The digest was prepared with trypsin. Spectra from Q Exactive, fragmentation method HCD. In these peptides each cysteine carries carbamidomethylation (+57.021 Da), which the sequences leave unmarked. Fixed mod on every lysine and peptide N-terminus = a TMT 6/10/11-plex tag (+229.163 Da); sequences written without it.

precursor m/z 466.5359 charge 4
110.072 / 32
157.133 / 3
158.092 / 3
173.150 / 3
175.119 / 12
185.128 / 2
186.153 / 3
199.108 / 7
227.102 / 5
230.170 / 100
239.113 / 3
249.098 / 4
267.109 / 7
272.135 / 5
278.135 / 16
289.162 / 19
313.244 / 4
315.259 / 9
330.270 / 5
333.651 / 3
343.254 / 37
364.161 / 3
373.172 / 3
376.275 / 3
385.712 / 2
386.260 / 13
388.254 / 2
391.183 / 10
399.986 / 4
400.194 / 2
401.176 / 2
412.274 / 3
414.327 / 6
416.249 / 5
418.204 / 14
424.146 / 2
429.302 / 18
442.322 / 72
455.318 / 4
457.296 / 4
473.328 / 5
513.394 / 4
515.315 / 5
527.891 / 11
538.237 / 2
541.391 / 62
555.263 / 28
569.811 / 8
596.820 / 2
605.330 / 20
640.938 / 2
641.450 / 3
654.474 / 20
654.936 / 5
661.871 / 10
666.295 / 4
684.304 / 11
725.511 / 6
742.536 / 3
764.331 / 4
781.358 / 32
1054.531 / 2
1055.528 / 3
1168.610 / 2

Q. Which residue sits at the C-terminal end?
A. R (arginine).

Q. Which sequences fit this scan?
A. IVVLAKPEHENR (almost certain, 99%)

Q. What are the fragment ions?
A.
110.072 imm(H)
157.133 int LA-CO
158.092 y1-NH3
175.119 y1
185.128 int LA
199.108 int PE-CO
227.102 int PE
230.170 whole tag
239.113 int EH-CO
249.098 int EH-H2O
267.109 int EH
272.135 y2-NH3
278.135 y4++
289.162 y2
315.259 a1
333.651 y5-H2O++
343.254 b1
364.161 int PEH
391.183 y6++
400.194 y3-H2O
401.176 y3-NH3
414.327 a2
418.204 y3
429.302 int AK
442.322 b2
455.318 int KP
513.394 a3
538.237 y4-NH3
541.391 b3
555.263 y4
569.811 y7++
596.820 y8-NH3++
605.330 y8++
641.450 int VLAK
654.474 b4
654.936 b8++
661.871 y9++
666.295 y5-H2O
684.304 y5
725.511 b5
764.331 y6-NH3
781.358 y6

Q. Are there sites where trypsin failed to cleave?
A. Missed sites: 0.

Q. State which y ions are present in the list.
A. y1, y2, y3, y4, y5, y6, y7, y8 and y9.

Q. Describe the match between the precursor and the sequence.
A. Computed m/z 466.5359, giving +0.1 ppm error.

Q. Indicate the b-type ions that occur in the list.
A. b1, b2, b3, b4, b5 and b8.